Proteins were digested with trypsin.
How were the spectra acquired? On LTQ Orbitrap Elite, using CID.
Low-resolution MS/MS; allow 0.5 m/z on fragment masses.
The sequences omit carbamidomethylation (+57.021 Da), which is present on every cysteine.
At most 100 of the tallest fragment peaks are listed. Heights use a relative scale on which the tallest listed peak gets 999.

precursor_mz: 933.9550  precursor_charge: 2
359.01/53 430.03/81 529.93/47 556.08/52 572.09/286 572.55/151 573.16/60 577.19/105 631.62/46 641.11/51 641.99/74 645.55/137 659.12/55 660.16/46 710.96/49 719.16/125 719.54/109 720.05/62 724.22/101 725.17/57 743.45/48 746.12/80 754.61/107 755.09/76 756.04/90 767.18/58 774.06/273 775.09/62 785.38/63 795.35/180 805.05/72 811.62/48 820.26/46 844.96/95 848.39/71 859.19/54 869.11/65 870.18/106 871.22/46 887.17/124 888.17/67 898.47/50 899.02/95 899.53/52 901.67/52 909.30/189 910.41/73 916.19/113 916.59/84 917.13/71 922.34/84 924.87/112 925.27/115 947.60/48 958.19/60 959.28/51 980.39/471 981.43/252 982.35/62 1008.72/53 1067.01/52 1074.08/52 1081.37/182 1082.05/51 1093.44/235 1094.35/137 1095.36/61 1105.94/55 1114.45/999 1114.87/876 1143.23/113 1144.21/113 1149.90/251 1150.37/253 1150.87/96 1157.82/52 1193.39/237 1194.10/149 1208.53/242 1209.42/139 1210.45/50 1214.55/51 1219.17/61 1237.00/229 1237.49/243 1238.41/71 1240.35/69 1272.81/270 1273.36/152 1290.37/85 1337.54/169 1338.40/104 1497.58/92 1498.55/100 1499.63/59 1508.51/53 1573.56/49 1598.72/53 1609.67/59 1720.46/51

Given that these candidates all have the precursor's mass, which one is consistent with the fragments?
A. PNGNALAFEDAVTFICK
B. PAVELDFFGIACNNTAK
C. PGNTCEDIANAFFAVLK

C - PGNTCEDIANAFFAVLK. Matched b and y ions stand at 5 for A, 2 for B and 21 for C.

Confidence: 99%
Identified fragments: y3 = 359.01; y4 = 430.03; b5 = 529.93; y5 = 577.19; b6-H2O = 641.11; b6-NH3 = 641.99; b6 = 659.12; y6 = 724.22; y6 iso1 = 725.17; a7 = 746.12; b7-H2O = 756.04; b7 = 774.06; b7 iso1 = 775.09; y7 = 795.35; a8 = 859.19; b8-H2O = 869.11; b8-NH3 = 870.18; b8-NH3 iso1 = 871.22; b8 = 887.17; b8 iso1 = 888.17; y8 = 909.30; y8 iso1 = 910.41; precursor-H2O++ = 924.87; b9 = 958.19; y9 = 980.39; y9 iso1 = 981.43; y10 = 1093.44; y10 iso1 = 1094.35; b11 = 1143.23; y11 = 1208.53; y11 iso1 = 1209.42; b12-NH3 = 1273.36; b12 = 1290.37; y12 = 1337.54; y12 iso1 = 1338.40; y13 = 1497.58; y13 iso1 = 1498.55; b14 = 1508.51; y14 = 1598.72